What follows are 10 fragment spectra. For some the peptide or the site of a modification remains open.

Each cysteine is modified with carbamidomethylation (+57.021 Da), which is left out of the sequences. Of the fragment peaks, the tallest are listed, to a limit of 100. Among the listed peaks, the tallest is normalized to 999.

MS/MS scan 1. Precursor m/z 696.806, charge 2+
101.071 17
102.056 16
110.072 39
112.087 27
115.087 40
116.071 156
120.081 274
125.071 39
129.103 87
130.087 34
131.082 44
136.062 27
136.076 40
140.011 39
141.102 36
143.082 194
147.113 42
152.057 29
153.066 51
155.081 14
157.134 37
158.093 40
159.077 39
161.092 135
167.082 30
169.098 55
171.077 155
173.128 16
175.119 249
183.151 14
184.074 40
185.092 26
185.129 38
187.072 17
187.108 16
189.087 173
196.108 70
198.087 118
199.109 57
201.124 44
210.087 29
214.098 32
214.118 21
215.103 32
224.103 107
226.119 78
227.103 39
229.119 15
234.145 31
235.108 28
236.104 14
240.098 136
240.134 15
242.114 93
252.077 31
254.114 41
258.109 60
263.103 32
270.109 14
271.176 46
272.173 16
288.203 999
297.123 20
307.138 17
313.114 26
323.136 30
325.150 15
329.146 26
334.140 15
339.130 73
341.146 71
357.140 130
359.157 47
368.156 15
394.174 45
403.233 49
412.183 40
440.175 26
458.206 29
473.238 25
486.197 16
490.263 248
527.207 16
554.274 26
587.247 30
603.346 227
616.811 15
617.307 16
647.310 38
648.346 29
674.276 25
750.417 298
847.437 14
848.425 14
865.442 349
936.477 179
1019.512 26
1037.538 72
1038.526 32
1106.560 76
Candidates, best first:
1) STS[+79.9663]TADFISDLR 0.85
2) ST[+79.9663]STADFISDLR 0.05
Localization is not certain.
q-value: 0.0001
Organism: Neurospora crassa
Peak identities (top candidate): 175.12 -> y1, 288.20 -> y2, 403.23 -> y3, 490.26 -> y4, 603.35 -> y5, 750.42 -> y6, 865.44 -> y7, 936.48 -> y8, 189.09 -> b2, 158.09 -> y1-NH3, 271.18 -> y2-NH3, 473.24 -> y4-NH3, 847.44 -> y7-H2O, 1019.51 -> y9-H2O, 171.08 -> b2-H2O, 258.11 -> b3-H3PO4, 359.16 -> b4-H3PO4, 161.09 -> a2, 159.08 -> internal AD-CO, 173.13 -> internal IS-CO, 187.07 -> internal AD, 201.12 -> internal IS, 229.12 -> internal DL, 235.11 -> internal DF-CO, 263.10 -> internal DF, 334.14 -> internal ADF, 112.09 -> immonium R-NH3, 120.08 -> immonium F

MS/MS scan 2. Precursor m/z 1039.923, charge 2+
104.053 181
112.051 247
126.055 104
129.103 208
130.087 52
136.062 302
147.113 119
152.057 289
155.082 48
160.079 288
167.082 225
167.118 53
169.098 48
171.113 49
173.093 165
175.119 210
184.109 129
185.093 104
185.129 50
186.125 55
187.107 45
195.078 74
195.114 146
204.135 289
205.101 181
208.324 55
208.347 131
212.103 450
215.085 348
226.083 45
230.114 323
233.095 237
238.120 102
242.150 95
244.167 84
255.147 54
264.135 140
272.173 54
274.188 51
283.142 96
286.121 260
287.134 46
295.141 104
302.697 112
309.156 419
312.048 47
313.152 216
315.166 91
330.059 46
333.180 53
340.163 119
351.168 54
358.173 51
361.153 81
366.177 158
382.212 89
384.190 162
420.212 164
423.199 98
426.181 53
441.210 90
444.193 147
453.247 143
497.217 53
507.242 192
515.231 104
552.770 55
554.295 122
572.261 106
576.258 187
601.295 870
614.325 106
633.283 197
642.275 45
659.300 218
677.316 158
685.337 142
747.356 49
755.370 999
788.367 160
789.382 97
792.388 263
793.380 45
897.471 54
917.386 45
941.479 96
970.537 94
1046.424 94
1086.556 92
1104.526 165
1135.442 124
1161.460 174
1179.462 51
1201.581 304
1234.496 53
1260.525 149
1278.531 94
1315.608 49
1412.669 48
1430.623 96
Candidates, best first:
1) MTAGTAGLVDEEETS[+79.9663]SSEGK 0.85
2) MTAGTAGLVDEEET[+79.9663]SSSEGK 0.10
Localization is not certain.
Organism: Neurospora crassa
Peak identities (top candidate): 147.11 -> y1, 204.14 -> y2, 333.18 -> y3, 420.21 -> y4, 507.24 -> y5, 233.10 -> b2, 361.15 -> b4, 129.10 -> y1-H2O, 130.09 -> y1-NH3, 186.13 -> y2-H2O, 187.11 -> y2-NH3, 315.17 -> y3-H2O, 576.26 -> y6-H3PO4, 677.32 -> y7-H3PO4, 1179.46 -> y11-H3PO4, 1278.53 -> y12-H3PO4, 215.09 -> b2-H2O, 286.12 -> b3-H2O, 444.19 -> b5-H2O, 515.23 -> b6-H2O, 572.26 -> b7-H2O, 685.34 -> b8-H2O, 205.10 -> a2, 212.10 -> internal TAG-H2O, 230.11 -> internal TAG, 242.15 -> internal AGL, 287.13 -> internal GTAG, 104.05 -> immonium M

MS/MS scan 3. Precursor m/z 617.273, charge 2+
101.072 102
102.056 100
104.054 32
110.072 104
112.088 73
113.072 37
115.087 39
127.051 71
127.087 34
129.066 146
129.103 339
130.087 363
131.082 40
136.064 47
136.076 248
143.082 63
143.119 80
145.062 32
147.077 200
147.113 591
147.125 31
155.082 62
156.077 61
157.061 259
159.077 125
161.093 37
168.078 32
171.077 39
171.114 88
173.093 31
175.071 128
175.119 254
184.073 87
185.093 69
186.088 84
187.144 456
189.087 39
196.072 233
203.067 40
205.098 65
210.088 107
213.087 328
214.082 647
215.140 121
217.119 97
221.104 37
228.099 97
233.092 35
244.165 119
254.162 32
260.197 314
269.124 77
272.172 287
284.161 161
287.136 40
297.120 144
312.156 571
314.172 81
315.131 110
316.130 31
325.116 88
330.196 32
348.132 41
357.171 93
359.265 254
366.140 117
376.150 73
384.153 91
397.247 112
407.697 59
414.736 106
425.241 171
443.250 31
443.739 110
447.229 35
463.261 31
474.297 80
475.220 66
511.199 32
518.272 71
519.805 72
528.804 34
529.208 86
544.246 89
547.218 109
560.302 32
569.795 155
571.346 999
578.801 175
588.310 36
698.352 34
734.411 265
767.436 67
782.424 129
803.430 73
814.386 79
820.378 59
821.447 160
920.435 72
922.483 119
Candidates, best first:
1) SS[+79.9663]GTSYPDVLK 0.65
2) S[+79.9663]SGTSYPDVLK 0.30
Localization is not certain.
Organism: Bos taurus
Peak identities (top candidate): 147.11 -> y1, 260.20 -> y2, 359.27 -> y3, 474.30 -> y4, 571.35 -> y5, 734.41 -> y6, 821.45 -> y7, 922.48 -> y8, 129.10 -> y1-H2O, 130.09 -> y1-NH3, 803.43 -> y7-H2O, 157.06 -> b2-H3PO4, 214.08 -> b3-H3PO4, 315.13 -> b4-H3PO4, 312.16 -> internal PDV, 376.15 -> internal YPD, 425.24 -> internal PDVL, 475.22 -> internal YPDV, 136.08 -> immonium Y

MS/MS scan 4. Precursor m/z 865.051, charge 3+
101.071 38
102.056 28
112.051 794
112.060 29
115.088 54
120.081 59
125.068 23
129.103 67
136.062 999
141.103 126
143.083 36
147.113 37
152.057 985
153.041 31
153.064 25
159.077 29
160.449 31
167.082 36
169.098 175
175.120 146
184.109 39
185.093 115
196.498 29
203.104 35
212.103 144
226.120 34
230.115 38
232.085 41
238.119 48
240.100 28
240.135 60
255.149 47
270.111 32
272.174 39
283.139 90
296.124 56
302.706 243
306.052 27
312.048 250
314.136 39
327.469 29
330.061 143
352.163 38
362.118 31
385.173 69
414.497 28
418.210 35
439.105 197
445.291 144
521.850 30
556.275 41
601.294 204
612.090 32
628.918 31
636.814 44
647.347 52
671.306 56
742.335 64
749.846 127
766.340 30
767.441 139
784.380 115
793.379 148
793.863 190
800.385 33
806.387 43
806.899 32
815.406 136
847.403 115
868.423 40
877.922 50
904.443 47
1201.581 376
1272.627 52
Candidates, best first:
1) AASASETAAPAPS[+79.9663]EAPAEQESDKAAR 0.30
2) AASAS[+79.9663]ETAAPAPSEAPAEQESDKAAR 0.30
3) AASASET[+79.9663]AAPAPSEAPAEQESDKAAR 0.25
4) AAS[+79.9663]ASETAAPAPSEAPAEQESDKAAR 0.05
Localization is not certain.
Organism: Neurospora crassa
Peak identities (top candidate): 175.12 -> y1, 445.29 -> y4, 647.35 -> y6, 904.44 -> y8, 1201.58 -> y11, 601.29 -> y11 2+, 1272.63 -> y12, 636.81 -> y12 2+, 143.08 -> b2, 230.12 -> b3, 784.38 -> y15-H3PO4 2+, 868.42 -> y17-H3PO4 2+, 212.10 -> b3-H2O, 283.14 -> b4-H2O, 671.31 -> b8-H2O, 742.34 -> b9-H2O, 115.09 -> a2, 240.14 -> internal AAP, 101.07 -> immonium Q, 102.06 -> immonium E

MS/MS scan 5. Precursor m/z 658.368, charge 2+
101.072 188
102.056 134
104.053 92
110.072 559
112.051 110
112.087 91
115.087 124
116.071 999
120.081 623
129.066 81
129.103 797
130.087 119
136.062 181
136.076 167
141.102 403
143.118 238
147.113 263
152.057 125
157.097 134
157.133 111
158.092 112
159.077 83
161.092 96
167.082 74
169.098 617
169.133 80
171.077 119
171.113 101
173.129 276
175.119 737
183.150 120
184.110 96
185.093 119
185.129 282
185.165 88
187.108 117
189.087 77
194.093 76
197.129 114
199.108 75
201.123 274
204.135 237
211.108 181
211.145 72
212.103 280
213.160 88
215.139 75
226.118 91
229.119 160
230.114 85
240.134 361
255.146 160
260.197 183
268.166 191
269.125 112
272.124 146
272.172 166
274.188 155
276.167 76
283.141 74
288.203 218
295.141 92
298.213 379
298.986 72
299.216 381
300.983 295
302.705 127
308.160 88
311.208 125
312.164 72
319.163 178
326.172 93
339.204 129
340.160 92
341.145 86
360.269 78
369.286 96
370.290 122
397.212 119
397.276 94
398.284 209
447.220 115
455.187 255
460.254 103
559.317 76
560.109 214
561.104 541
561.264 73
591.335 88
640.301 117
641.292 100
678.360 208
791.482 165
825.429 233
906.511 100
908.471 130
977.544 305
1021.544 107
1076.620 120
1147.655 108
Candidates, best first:
1) APAVADQYLVLR 0.90
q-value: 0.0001
Organism: Neurospora crassa
Peak identities: 175.12 -> y1, 288.20 -> y2, 791.48 -> y6, 906.51 -> y7, 977.54 -> y8, 1076.62 -> y9, 1147.66 -> y10, 169.10 -> b2, 240.13 -> b3, 339.20 -> b4, 158.09 -> y1-NH3, 141.10 -> a2, 311.21 -> a4, 101.07 -> immonium Q, 112.09 -> immonium R-NH3, 136.08 -> immonium Y

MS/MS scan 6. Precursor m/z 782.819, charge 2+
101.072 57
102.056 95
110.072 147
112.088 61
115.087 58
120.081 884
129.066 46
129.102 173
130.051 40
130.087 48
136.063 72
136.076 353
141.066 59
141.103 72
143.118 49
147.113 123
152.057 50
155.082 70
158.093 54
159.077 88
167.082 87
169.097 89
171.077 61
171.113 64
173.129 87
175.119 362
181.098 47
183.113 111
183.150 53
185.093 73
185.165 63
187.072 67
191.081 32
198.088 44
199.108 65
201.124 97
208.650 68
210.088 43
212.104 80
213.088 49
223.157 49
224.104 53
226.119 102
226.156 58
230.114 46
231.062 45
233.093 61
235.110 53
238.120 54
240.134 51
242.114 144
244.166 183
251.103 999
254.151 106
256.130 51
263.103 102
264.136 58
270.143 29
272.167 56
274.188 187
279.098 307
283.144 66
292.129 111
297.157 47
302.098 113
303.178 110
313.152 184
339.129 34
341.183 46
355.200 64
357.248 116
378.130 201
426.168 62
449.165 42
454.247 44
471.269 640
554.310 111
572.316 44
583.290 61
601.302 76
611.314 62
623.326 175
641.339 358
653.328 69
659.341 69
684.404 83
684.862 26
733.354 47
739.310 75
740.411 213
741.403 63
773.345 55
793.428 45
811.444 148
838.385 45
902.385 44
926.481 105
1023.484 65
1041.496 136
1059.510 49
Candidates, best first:
1) DYFDDAVS[+79.9663]TPAGAR 0.55
2) DYFDDAVST[+79.9663]PAGAR 0.40
Localization is not certain.
Organism: Neurospora crassa
Peak identities (top candidate): 175.12 -> y1, 303.18 -> y3, 471.27 -> y5, 572.32 -> y6, 739.31 -> y7, 838.39 -> y8, 279.10 -> b2, 426.17 -> b3, 158.09 -> y1-NH3, 454.25 -> y5-NH3, 554.31 -> y6-H2O, 641.34 -> y7-H3PO4, 740.41 -> y8-H3PO4, 811.44 -> y9-H3PO4, 1041.50 -> y11-H3PO4, 251.10 -> a2, 101.07 -> internal AG-CO, 129.07 -> internal AG, 141.10 -> internal PA-CO, 143.12 -> internal AV-CO, 159.08 -> internal DA-CO, 169.10 -> internal PA, 171.11 -> internal AV, 181.10 -> internal TP-H2O, 187.07 -> internal DA, 199.11 -> internal TP, 226.12 -> internal PAG, 231.06 -> internal DD, 235.11 -> internal FD-CO, 263.10 -> internal FD, 270.14 -> internal TPA, 297.16 -> internal PAGA, 302.10 -> internal DDA, 378.13 -> internal FDD, 449.17 -> internal FDDA, 112.09 -> immonium R-NH3, 120.08 -> immonium F, 136.08 -> immonium Y

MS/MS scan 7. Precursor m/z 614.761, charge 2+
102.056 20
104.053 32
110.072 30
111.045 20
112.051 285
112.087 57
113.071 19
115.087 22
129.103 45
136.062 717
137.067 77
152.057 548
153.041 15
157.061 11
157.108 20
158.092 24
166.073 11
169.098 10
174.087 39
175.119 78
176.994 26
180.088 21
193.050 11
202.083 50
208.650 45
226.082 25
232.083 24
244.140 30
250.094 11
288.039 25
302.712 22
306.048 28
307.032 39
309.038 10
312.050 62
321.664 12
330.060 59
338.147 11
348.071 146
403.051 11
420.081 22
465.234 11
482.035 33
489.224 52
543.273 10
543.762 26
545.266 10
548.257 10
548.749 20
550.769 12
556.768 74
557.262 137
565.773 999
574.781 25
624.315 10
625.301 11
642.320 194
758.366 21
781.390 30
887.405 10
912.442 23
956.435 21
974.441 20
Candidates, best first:
1) NSMRPATES[+79.9663]R 0.99
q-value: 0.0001
Organism: Neurospora crassa
Peak identities: 175.12 -> y1, 202.08 -> b2, 489.22 -> b4, 758.37 -> b7, 887.41 -> b8, 157.11 -> y1-H2O, 158.09 -> y1-NH3, 244.14 -> y2-H3PO4, 545.27 -> y5-H3PO4, 642.32 -> y6-H3PO4, 321.66 -> y6-H3PO4 2+, 465.23 -> y8-H3PO4 2+, 956.44 -> b9-H3PO4, 174.09 -> a2, 565.77 -> p-H3PO4 2+, 102.06 -> immonium E, 104.05 -> immonium M, 112.09 -> immonium R-NH3

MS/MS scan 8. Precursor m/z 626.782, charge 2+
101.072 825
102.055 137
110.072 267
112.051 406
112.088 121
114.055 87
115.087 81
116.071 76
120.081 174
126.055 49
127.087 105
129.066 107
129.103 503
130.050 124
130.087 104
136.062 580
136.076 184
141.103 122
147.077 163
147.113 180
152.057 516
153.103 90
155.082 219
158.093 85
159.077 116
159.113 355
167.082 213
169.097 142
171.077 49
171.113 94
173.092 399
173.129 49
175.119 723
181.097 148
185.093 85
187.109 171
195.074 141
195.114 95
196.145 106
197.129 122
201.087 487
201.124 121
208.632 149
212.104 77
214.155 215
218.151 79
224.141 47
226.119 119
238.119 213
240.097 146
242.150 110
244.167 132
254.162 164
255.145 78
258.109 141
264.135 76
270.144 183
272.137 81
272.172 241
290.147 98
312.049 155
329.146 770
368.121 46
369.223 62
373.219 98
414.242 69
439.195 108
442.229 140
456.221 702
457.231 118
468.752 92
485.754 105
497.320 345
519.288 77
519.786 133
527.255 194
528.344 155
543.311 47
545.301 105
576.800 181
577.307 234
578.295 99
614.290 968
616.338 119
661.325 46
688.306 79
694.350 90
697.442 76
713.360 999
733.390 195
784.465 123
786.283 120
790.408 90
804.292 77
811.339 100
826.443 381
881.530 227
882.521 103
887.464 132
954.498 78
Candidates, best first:
1) AEQIVSAPS[+79.9663]DR 0.98
Organism: Neurospora crassa
Peak identities: 175.12 -> y1, 290.15 -> y2, 811.34 -> y7, 201.09 -> b2, 329.15 -> b3, 442.23 -> b4, 158.09 -> y1-NH3, 272.14 -> y2-H2O, 456.22 -> y4-H3PO4, 527.26 -> y5-H3PO4, 264.14 -> y5-H3PO4 2+, 614.29 -> y6-H3PO4, 713.36 -> y7-H3PO4, 826.44 -> y8-H3PO4, 954.50 -> y9-H3PO4, 173.09 -> a2, 101.07 -> immonium Q, 102.06 -> immonium E, 112.09 -> immonium R-NH3

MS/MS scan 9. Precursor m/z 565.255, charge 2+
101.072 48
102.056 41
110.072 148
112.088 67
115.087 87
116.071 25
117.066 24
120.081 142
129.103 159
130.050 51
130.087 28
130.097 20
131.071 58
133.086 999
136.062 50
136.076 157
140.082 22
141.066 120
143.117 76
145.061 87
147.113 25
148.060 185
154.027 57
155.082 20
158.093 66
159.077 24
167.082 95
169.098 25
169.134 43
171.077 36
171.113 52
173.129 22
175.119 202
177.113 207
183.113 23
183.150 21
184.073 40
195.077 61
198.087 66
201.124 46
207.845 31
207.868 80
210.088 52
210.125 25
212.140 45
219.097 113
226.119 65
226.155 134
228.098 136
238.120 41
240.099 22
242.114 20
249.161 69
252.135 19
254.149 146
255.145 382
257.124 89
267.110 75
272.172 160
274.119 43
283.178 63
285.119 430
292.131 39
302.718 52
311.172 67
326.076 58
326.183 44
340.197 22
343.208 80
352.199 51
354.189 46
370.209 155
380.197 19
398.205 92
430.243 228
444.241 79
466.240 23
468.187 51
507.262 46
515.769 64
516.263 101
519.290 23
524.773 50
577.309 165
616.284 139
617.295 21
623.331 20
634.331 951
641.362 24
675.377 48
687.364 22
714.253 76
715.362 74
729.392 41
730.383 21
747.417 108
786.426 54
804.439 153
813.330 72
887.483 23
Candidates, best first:
1) SGT[+79.9663]GIGFSAPR 0.98
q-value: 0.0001
Organism: Neurospora crassa
Peak identities: 175.12 -> y1, 272.17 -> y2, 343.21 -> y3, 430.24 -> y4, 577.31 -> y5, 634.33 -> y6, 747.42 -> y7, 804.44 -> y8, 145.06 -> b2, 326.08 -> b3, 158.09 -> y1-NH3, 255.15 -> y2-NH3, 326.18 -> y3-NH3, 730.38 -> y7-NH3, 786.43 -> y8-H2O, 887.48 -> y9-H3PO4, 444.24 -> y9-H3PO4 2+, 228.10 -> b3-H3PO4, 285.12 -> b4-H3PO4, 398.21 -> b5-H3PO4, 117.07 -> a2, 516.26 -> p-H3PO4 2+, 141.07 -> internal SA-H2O, 143.12 -> internal GI-CO, 159.08 -> internal SA, 169.10 -> internal AP, 171.11 -> internal GI, 274.12 -> internal GFS-H2O, 292.13 -> internal GFS, 112.09 -> immonium R-NH3, 120.08 -> immonium F

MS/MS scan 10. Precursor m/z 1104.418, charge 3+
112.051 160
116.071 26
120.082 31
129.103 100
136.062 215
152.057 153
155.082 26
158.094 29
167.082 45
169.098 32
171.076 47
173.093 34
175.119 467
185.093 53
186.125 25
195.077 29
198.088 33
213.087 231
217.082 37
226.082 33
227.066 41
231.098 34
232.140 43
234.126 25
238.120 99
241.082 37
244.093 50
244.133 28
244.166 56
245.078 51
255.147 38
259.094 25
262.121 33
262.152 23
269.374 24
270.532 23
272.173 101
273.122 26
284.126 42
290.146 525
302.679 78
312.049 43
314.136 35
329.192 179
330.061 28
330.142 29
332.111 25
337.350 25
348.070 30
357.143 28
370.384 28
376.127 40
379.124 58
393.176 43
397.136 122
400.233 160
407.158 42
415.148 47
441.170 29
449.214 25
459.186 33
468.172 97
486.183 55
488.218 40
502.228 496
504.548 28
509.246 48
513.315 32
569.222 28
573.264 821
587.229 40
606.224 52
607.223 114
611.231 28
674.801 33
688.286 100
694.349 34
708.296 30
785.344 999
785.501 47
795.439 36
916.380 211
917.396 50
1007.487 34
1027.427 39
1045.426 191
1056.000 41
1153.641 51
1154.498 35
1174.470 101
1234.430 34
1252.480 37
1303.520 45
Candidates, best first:
1) EDSTATGSKETT[+79.9663]PDVGS[+79.9663]ANEEEMPDAPDDR 0.15
2) EDSTATGS[+79.9663]KETT[+79.9663]PDVGSANEEEMPDAPDDR 0.10
3) EDSTATGS[+79.9663]KETTPDVGS[+79.9663]ANEEEMPDAPDDR 0.10
4) EDSTAT[+79.9663]GSKETT[+79.9663]PDVGSANEEEMPDAPDDR 0.05
5) another sequence or form 0.60
Localization is not certain.
Peak identities (top candidate): 175.12 -> y1, 290.15 -> y2, 502.23 -> y4, 573.26 -> y5, 688.29 -> y6, 785.34 -> y7, 393.18 -> y7 2+, 916.38 -> y8, 1045.43 -> y9, 1174.47 -> y10, 1303.52 -> y11, 245.08 -> b2, 332.11 -> b3, 158.09 -> y1-NH3, 273.12 -> y2-NH3, 1027.43 -> y9-H2O, 227.07 -> b2-H2O, 415.15 -> b4-H2O, 486.18 -> b5-H2O, 587.23 -> b6-H2O, 217.08 -> a2, 155.08 -> internal TA-H2O, 169.10 -> internal AP, 173.09 -> internal TA, 185.09 -> internal PD-CO, 213.09 -> internal PD, 226.08 -> internal NE-H2O, 231.10 -> internal ET, 241.08 -> internal EE-H2O, 244.09 -> internal NE, 259.09 -> internal EE, 284.13 -> internal PDA, 611.23 -> internal PDAPDD

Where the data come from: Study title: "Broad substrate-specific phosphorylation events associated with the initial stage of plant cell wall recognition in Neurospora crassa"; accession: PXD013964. In terms of species, the sample is from Neurospora crassa. For digestion, trypsin was used. These spectra were measured on Q Exactive.